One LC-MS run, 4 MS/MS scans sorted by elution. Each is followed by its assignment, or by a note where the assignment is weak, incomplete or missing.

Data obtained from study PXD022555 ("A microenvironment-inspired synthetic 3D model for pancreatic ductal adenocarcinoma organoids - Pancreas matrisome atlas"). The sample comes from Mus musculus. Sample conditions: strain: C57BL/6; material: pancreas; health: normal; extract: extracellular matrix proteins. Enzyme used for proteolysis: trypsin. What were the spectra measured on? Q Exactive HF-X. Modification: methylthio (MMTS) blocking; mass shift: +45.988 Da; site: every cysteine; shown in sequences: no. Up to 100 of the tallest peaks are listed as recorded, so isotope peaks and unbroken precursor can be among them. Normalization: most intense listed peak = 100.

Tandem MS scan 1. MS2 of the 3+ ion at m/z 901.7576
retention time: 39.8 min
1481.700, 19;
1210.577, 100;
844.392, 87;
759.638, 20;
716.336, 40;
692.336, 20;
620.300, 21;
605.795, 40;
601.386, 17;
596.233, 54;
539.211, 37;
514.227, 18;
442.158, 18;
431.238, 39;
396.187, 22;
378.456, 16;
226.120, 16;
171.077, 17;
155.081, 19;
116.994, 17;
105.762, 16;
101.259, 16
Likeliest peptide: none found

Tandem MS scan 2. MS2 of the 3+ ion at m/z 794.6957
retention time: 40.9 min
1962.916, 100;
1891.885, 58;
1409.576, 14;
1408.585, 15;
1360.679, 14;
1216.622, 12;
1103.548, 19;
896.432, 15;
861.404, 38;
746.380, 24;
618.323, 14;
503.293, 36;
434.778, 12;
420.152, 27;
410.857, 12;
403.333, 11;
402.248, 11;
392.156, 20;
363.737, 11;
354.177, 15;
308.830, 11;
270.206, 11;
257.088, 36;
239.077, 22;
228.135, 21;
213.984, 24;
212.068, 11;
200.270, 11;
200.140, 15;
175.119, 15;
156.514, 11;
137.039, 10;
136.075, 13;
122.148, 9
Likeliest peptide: [Formyl]-NNYATMRPDSTEIDQDTINR
Chance of being right: 90%
Fragment matches:
136.075,imm Y
175.119,y1
200.140,int IN-CO
228.135,int IN
239.077,b2-H2O
257.088,b2
392.156,a3
402.248,y3
420.152,b3
503.293,y4
618.323,y5
746.380,y6
861.404,y7
1103.548,y9
1408.585,b12
1409.576,b12 isotope
1891.885,y16
1962.916,y17

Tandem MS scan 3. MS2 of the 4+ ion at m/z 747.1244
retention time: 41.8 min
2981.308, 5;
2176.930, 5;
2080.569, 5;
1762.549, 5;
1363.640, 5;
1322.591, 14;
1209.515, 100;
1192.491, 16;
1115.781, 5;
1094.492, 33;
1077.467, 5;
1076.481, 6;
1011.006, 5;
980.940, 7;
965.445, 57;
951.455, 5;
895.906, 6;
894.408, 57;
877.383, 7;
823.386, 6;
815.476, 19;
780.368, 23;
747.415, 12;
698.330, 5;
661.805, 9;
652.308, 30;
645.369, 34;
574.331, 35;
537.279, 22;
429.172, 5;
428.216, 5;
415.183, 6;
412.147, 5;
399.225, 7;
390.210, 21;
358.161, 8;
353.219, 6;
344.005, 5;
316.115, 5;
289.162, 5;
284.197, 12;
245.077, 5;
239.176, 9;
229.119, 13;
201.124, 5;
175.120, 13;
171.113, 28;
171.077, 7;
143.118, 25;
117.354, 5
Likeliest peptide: no reliable match

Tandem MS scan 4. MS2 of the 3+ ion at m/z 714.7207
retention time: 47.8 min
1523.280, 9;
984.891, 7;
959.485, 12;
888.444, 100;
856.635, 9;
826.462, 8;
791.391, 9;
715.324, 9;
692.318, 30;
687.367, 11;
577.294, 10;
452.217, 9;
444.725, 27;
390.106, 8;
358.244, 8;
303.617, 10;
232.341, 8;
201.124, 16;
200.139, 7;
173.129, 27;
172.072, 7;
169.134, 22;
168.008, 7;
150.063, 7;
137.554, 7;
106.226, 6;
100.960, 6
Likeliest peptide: SLTQGSLIVGNLAPVN[Deamidated]GTSQGK
Chance of being right: 90%
Fragment matches:
172.072,int GN
173.129,a2
201.124,b2
444.725,y9++
577.294,y6
687.367,b7
692.318,y7
791.391,y8
888.444,y9
959.485,y10